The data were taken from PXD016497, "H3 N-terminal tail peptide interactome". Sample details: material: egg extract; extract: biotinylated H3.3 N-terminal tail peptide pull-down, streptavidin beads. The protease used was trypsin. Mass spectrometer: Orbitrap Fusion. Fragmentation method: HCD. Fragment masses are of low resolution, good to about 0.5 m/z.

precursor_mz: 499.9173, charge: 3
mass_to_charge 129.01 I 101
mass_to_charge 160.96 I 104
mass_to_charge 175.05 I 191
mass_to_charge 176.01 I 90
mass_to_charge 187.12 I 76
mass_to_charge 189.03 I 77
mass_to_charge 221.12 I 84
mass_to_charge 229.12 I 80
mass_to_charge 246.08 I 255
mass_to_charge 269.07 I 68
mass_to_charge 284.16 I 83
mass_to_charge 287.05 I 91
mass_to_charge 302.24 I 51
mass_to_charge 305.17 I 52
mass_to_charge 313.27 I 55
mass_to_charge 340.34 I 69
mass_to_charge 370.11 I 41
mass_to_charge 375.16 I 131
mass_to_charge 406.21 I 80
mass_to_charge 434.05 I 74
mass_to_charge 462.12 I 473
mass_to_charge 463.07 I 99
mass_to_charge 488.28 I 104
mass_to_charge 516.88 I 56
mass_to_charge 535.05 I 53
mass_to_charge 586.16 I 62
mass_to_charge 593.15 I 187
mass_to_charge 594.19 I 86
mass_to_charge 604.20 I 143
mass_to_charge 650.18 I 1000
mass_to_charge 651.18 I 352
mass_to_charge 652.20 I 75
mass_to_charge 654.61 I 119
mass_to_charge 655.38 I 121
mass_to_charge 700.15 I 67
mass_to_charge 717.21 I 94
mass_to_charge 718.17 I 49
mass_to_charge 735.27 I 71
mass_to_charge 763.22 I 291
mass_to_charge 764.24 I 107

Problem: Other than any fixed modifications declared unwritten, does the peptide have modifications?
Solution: No, none to report.

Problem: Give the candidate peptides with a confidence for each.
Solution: FTGQTSLLGMSEAR (0.99)

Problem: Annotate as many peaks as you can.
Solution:
mz,ion
175.05,y_1
221.12,a_2
229.12,y_2-NH3
246.08,y_2
375.16,y_3
434.05,b_4
462.12,y_4
463.07,y_4 isotope
535.05,b_5
593.15,y_5
594.19,y_5 isotope
604.20,b_6-H2O
650.18,y_6
651.18,y_6 isotope
735.27,b_7
763.22,y_7
764.24,y_7 isotope

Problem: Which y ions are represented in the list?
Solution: y1, y2, y3, y4, y5, y6 and y7.

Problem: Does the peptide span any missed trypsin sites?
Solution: Zero.